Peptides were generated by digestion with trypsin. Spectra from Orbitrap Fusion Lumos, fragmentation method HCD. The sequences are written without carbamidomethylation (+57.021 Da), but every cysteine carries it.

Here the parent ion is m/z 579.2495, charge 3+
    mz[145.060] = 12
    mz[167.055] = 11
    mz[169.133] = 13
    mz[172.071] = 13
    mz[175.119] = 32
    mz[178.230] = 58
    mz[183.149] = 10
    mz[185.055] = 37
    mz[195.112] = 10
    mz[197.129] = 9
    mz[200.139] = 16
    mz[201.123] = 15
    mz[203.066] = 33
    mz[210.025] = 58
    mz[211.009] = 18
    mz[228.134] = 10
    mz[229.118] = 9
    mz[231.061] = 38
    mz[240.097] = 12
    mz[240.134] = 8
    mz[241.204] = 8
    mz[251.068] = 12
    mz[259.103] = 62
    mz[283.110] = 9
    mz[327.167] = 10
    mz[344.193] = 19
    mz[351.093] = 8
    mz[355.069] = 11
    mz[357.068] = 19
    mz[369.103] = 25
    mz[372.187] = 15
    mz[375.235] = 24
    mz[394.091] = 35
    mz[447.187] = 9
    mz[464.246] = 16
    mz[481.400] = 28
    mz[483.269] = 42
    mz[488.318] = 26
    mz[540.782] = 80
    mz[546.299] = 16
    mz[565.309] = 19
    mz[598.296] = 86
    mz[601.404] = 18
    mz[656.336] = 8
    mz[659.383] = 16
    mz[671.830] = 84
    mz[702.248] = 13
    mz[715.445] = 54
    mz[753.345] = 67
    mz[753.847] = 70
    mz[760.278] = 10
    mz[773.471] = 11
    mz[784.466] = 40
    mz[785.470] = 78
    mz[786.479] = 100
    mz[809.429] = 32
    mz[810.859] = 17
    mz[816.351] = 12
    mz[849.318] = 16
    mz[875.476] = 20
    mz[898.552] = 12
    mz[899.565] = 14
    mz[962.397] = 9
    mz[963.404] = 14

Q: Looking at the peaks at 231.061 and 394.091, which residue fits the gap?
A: The gap is 163.030, which matches methionine (M) with dioxidation, residue mass 163.030.

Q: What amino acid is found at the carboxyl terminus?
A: That is arginine (R).

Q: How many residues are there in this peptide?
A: Peptide length = 14 residues.

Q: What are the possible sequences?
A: DDM(diox)FDDRPFGFVSR, probability 0.90

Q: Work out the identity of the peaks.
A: 175.119 = y1, 203.066 = a2, 231.061 = b2, 344.193 = y3-NH3, 394.091 = b3, 483.269 = y8++, 540.782 = y9++, 565.309 = y5, 598.296 = y10++, 671.830 = y11++, 753.345 = y12++, 753.847 = y12++ M+1, 809.429 = y7, 810.859 = y13++

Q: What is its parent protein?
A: Uncharacterized protein (A0A8W8MB13, Magallana gigas), residues 35 to 48 (other genes whose proteins hold it: 1).

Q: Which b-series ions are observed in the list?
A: b2 and b3.

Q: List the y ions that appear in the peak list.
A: y1, y5, y7, y8, y9, y10, y11, y12 and y13.